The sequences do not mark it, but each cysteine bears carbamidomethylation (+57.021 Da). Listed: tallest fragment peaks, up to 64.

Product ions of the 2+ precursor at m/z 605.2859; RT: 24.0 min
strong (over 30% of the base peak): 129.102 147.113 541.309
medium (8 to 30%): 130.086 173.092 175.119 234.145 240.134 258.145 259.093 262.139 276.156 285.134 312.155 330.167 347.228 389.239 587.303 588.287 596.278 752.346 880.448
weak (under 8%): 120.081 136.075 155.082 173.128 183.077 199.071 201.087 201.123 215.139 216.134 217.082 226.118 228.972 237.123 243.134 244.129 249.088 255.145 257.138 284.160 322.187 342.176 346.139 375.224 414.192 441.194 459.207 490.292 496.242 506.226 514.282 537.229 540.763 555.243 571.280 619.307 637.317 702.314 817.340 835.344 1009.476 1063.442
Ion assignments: 147.113 -> y1 +K; 262.139 -> y2 +D; 375.224 -> y3 +I; 637.317 -> y5 +FD; 752.346 -> y6 +D; 880.448 -> y7 +K; 1009.476 -> y8 +E; 540.763 -> y9^2 +A; 201.087 -> b2 +EA; 835.344 -> b7; 1063.442 -> b9 +ID; 129.102 -> y1-H2O; 130.086 -> y1-NH3; 244.129 -> y2-H2O; 619.307 -> y5-H2O; 496.242 -> y8-H2O^2; 183.077 -> b2-H2O; 441.194 -> b4-NH3; 555.243 -> b5-H2O; 702.314 -> b6-H2O; 817.340 -> b7-H2O; 173.092 -> a2; 596.278 -> prec-H2O^2; 506.226 -> int(KDFD); 120.081 -> Imm-F
Sequence: EAEKDFDIDK [0.99]
Modified residues: none
Elemental formula: C52H80N12O21
Monoisotopic mass: 1208.5561 Da
Precursor mass error: +0.9 ppm
Cleavages seen: 8 of 9
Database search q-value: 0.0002
Residues whose order the peaks leave open: F6-D7

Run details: The sample: organism: Metallosphaera javensis and Candidatus Micrarchaeota ARM-1; material: whole cells; treatment: co-culture with symbiont ARM-1. Peptides were generated by digestion with trypsin. The fragmentation method was HCD, and the measurements were made on Orbitrap Exploris 480.